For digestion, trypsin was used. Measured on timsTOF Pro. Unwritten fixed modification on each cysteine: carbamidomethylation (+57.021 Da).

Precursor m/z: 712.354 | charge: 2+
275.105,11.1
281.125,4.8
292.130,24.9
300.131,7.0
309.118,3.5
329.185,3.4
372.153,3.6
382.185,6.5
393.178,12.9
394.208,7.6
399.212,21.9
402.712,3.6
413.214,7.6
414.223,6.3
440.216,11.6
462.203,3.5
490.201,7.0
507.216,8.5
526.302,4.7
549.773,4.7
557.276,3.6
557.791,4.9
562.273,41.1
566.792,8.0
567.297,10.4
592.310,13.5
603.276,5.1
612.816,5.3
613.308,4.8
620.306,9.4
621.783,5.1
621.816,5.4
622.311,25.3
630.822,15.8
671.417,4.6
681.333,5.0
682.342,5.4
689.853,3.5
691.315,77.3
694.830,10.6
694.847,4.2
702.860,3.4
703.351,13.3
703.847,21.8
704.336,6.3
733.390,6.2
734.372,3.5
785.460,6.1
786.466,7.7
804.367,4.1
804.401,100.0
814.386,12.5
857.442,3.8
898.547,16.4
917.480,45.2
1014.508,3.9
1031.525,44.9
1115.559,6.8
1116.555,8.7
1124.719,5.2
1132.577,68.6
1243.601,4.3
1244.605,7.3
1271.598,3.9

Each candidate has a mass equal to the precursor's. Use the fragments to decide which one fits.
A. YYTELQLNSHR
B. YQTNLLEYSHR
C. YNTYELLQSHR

(B)

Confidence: 0.99
Peak assignments:
| m/z | ion |
|---|---|
| 275.105 | b2-NH3 |
| 292.130 | b2 |
| 329.185 | int(TNL) |
| 382.185 | y3-NH3 |
| 393.178 | b3 |
| 399.212 | y3 |
| 507.216 | b4 |
| 557.791 | y9-H2O^2 |
| 562.273 | y4 |
| 566.792 | y9^2 |
| 567.297 | y9^2 iso1 |
| 592.310 | a5 |
| 603.276 | b5-NH3 |
| 620.306 | b5 |
| 621.816 | y10-H2O^2 |
| 622.311 | y10-NH3^2 |
| 630.822 | y10^2 |
| 691.315 | y5 |
| 703.351 | parent-H2O^2 |
| 703.847 | parent-NH3^2 |
| 733.390 | b6 |
| 804.401 | y6 |
| 917.480 | y7 |
| 1014.508 | y8-NH3 |
| 1031.525 | y8 |
| 1115.559 | y9-NH3 |
| 1116.555 | y9-NH3 iso1 |
| 1132.577 | y9 |
| 1243.601 | y10-NH3 |